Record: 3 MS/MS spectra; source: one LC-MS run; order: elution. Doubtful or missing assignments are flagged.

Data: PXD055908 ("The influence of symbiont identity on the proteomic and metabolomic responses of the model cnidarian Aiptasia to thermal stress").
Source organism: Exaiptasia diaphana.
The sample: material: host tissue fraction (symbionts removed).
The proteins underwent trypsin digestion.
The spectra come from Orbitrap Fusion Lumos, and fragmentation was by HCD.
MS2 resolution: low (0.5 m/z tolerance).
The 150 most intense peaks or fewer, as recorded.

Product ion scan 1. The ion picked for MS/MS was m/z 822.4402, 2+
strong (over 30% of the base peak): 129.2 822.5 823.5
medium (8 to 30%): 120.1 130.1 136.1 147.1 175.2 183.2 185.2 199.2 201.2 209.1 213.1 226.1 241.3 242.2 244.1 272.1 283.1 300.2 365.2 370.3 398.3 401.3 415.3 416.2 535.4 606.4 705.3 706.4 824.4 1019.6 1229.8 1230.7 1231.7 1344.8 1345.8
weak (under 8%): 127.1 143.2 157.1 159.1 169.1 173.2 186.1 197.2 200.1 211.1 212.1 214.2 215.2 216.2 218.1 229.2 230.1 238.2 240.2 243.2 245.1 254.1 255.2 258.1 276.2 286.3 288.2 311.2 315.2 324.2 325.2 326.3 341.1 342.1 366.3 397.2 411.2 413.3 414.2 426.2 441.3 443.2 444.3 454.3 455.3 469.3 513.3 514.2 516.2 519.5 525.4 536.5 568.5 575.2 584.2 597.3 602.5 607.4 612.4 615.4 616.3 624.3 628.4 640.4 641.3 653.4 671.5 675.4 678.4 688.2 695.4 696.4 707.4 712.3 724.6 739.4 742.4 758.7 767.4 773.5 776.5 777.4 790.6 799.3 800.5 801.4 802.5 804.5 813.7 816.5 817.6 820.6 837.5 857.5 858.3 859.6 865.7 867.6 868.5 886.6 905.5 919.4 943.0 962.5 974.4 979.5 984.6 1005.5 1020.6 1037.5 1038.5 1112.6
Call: [+57.0215]-NKDPINEAVAGIFAK
Confidence in the match: 70%
Could also be: other (confidence 30%)
Assigned peaks:
129.2	y1-H2O
1229.8	y12
415.3	b3
1230.7	y12 iso1
120.1	imm(F)
300.2	b2
606.4	y6
147.1	y1
1344.8	y13
283.1	b2-NH3
398.3	b3-NH3
1345.8	y13 iso1
365.2	y3
535.4	y5
1019.6	y10
272.1	a2
416.2	b3 iso1
201.2	y2-NH3
397.2	b3-H2O
776.5	y8
905.5	y9
1038.5	b9
218.1	y2
868.5	b7
739.4	b6
813.7	precursor-H2O^2

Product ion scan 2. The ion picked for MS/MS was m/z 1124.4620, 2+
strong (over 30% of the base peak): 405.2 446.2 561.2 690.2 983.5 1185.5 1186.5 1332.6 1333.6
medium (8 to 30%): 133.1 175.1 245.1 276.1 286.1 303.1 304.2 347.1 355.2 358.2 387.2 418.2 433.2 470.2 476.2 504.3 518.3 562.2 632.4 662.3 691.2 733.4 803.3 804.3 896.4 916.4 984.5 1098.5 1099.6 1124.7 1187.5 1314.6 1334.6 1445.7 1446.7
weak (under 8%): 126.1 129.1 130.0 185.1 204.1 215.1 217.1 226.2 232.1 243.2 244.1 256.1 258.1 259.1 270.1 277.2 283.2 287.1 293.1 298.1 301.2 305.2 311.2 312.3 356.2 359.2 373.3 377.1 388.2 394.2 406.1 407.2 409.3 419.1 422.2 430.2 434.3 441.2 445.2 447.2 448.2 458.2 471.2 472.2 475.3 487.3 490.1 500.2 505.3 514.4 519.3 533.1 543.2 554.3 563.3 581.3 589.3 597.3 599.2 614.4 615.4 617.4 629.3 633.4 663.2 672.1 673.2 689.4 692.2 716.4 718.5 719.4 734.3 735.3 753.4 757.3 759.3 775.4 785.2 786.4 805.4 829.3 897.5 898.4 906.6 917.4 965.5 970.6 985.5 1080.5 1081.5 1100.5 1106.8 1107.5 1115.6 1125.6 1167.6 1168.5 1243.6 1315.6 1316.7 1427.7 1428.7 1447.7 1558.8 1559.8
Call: C[+39.9949]AAC[+57.0215]DELIFSDSYTQAEER
Confidence in the match: 75%
Could also be: other (confidence 25%)
Assigned peaks:
1332.6	y11
690.2	b6
1333.6	y11 iso1
1185.5	y10
561.2	b5
983.5	y8
446.2	b4
1186.5	y10 iso1
803.3	b7
1445.7	y12
691.2	b6 iso1
1098.5	y9
286.1	b3
984.5	y8 iso1
1446.7	y12 iso1
733.4	y6
304.2	y2
504.3	y4
175.1	y1
562.2	b5 iso1
804.3	b7 iso1
433.2	y3
632.4	y5
1099.6	y9 iso1
896.4	y7
418.2	a4
1314.6	y11-H2O
916.4	b8
662.3	a6
447.2	b4 iso1
734.3	y6 iso1
917.4	b8 iso1
897.5	y7 iso1
1168.5	y10-NH3
1167.6	y10-H2O
672.1	b6-H2O
505.3	y4 iso1
1558.8	y13
1559.8	y13 iso1
258.1	a3
785.2	b7-H2O
215.1	b2
1080.5	y9-H2O
543.2	b5-H2O
533.1	a5
965.5	y8-H2O
633.4	y5 iso1
716.4	y6-NH3
1428.7	y12-NH3
614.4	y5-H2O
673.2	b6-H2O iso1
1427.7	y12-H2O
434.3	y3 iso1

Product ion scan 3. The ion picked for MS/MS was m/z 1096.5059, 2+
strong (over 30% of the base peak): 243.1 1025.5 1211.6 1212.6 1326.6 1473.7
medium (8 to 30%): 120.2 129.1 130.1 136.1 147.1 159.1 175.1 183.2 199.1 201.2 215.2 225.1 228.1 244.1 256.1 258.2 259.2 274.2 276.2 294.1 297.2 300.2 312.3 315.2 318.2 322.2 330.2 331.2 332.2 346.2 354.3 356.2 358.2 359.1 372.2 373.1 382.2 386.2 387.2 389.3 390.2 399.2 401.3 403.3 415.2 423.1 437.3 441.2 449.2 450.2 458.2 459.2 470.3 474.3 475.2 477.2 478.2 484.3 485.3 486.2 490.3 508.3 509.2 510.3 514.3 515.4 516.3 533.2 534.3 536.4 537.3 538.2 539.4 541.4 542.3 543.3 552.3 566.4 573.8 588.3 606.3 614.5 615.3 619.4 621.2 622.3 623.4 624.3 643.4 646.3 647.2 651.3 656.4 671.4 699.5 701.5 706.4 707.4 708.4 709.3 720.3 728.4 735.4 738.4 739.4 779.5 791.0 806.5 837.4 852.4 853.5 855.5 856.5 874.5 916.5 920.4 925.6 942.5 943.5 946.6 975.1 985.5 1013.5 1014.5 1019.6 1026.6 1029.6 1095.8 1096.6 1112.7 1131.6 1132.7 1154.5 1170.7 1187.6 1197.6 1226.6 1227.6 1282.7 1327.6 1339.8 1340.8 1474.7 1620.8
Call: IEIESFFDGED[+57.0215]FSETLTR
Confidence in the match: 85%
Could also be: other (confidence 15%)
Assigned peaks:
243.1	b2
1211.6	y10
1326.6	y11
1473.7	y12
1025.5	y8
1212.6	y10 iso1
215.2	a2
706.4	y6
120.2	imm(F)
1327.6	y11 iso1
356.2	b3
1474.7	y12 iso1
490.3	y4
175.1	y1
1026.6	y8 iso1
1154.5	y9
853.5	y7
707.4	y6 iso1
258.2	y2-H2O
276.2	y2
389.3	y3
485.3	b4
619.4	y5
701.5	b6-H2O
1620.8	y13
225.1	b2-H2O